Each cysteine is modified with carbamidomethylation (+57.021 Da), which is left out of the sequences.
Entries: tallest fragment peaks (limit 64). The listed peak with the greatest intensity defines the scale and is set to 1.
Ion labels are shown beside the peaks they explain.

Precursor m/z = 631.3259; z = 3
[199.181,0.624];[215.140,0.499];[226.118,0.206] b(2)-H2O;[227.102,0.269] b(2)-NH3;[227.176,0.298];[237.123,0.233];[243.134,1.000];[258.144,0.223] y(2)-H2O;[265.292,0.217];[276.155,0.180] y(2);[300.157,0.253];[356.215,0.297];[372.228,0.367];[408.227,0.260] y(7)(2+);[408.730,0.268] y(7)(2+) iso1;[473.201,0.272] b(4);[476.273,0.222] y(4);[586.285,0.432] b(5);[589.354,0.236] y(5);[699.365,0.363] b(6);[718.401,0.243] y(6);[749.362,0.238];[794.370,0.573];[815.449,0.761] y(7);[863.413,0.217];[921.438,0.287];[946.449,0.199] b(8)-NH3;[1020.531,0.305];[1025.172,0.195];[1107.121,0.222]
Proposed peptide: DKNDIIYTNPEISLEK, very strong, 99%
Molecular formula: C83H134N20O30
Error: -0.8 ppm
Precursor neutral mass: 1890.956 Da
Residues the ladder does not order: D1-D4, Y7-N9, S13-L14, E15-K16

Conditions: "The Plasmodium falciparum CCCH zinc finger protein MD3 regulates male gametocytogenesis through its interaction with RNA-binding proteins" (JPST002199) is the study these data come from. Experimental condition: organism: Plasmodium falciparum. Protease used: trypsin. Fragmented by HCD.